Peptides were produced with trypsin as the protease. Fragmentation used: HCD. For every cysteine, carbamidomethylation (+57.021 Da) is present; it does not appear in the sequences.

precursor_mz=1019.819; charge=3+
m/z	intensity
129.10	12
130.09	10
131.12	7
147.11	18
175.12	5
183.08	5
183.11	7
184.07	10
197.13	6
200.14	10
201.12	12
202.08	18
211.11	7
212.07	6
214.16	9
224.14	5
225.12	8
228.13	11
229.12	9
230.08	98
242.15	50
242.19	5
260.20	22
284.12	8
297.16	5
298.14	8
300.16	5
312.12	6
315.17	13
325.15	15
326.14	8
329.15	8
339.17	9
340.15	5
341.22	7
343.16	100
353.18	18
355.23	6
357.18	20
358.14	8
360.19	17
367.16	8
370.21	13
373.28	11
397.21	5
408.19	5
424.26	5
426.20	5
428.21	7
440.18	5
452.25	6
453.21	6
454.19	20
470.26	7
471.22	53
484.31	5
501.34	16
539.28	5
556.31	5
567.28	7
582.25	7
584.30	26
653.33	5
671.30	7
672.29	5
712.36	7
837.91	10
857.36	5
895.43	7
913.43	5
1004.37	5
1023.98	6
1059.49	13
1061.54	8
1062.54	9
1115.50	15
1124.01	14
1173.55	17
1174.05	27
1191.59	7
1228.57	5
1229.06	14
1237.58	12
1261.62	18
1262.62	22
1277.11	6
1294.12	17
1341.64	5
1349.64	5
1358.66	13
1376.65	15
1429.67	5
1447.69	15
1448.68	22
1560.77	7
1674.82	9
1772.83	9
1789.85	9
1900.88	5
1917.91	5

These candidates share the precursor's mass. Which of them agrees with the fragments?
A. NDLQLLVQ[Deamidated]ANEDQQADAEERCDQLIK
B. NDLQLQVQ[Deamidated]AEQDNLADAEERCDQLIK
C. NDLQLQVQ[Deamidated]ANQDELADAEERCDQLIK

B = NDLQLQVQ[Deamidated]AEQDNLADAEERCDQLIK. b and y ions that find a matching peak: 14 for A, 25 for B and 20 for C.

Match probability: 99%
Peak identities: 343.16 [b3]; 230.08 [b2]; 471.22 [b4]; 242.15 [int. LQ]; 1174.05 [y20^2+i]; 584.30 [b5]; 1262.62 [y10+i]; 260.20 [y2]; 1448.68 [y12+i]; 454.19 [b4-NH3]; 357.18 [int. DLQ]; 1261.62 [y10]; 147.11 [y1]; 202.08 [a2]; 1173.55 [y20^2]; 1294.12 [y22^2]; 501.34 [y4]; 1115.50 [y19-NH3^2]; 1376.65 [y11]; 1447.69 [y12]; 325.15 [b3-H2O]; 1229.06 [y21-NH3^2]; 1124.01 [y19^2]; 315.17 [a3]; 370.21 [int. QLQ]; 1059.49 [y18^2]; 1237.58 [y21^2]; 201.12 [int. DL-CO]; 129.10 [y1-H2O]; 228.13 [int. QV]; 373.28 [y3]; 130.09 [y1-NH3]; 837.91 [y14^2]; 200.14 [int. QV-CO]; 1674.82 [y14]; 229.12 [int. DL]; 1062.54 [y8+i]; 1789.85 [y15]; 1772.83 [y15-NH3]; 214.16 [int. LQ-CO]; 1061.54 [y8]; 329.15 [int. AEQ]; 358.14 [int. QDN]; 326.14 [b3-NH3]; 567.28 [b5-NH3]; 712.36 [b6]; 1560.77 [y13]; 470.26 [int. DLQL]; 341.22 [int. LQV]; 428.21 [int. QVQ[Deamidated]A]; 895.43 [y15^2]; 355.23 [int. LQL]; 1023.98 [y17^2]; 453.21 [b4-H2O]; 212.07 [b2-H2O]; 300.16 [int. VQ[Deamidated]A]; 1228.57 [y21-H2O^2]; 1900.88 [y16-NH3]; 1917.91 [y16]; 556.31 [a5]; 242.19 [y2-H2O]; 484.31 [y4-NH3]; 1349.64 [y23-NH3^2]; 1429.67 [y12-H2O]